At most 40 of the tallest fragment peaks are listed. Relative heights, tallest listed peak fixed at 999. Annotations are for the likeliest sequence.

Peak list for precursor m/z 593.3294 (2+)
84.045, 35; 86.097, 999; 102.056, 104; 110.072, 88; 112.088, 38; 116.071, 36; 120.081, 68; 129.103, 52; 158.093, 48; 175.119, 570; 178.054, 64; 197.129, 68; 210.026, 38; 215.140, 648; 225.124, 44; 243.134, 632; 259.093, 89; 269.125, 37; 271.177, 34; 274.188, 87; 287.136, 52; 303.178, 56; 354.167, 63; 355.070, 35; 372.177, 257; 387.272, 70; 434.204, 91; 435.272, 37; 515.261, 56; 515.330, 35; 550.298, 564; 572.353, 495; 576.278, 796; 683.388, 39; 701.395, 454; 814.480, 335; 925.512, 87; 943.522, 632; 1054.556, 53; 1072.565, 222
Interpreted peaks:
84.05	imm E-H2O
86.10	imm L/I
102.06	imm E
112.09	imm R-NH3
158.09	y1-NH3
175.12	y1
215.14	a2
225.12	b2-H2O
243.13	b2
259.09	int(EE)
274.19	y2
354.17	b3-H2O
372.18	b3
387.27	y3
515.33	y4
572.35	y5
683.39	y6-H2O
701.40	y6
814.48	y7
925.51	y8-H2O
943.52	y8
1054.56	y9-H2O
1072.57	y9
Interpretation: IEELEGQIVR
How sure: confident
Calculated mass: 1184.6401 Da
Share of listed intensity explained: 74%
Bonds covered: 9 of 9
Taxon: Candidatus Nitrospira

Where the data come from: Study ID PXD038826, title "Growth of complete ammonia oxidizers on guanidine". Sample organism: Candidatus Nitrospira inopinata. Peptides were produced with trypsin as the protease. Instrument used: Q Exactive HF. Fragmentation used: HCD.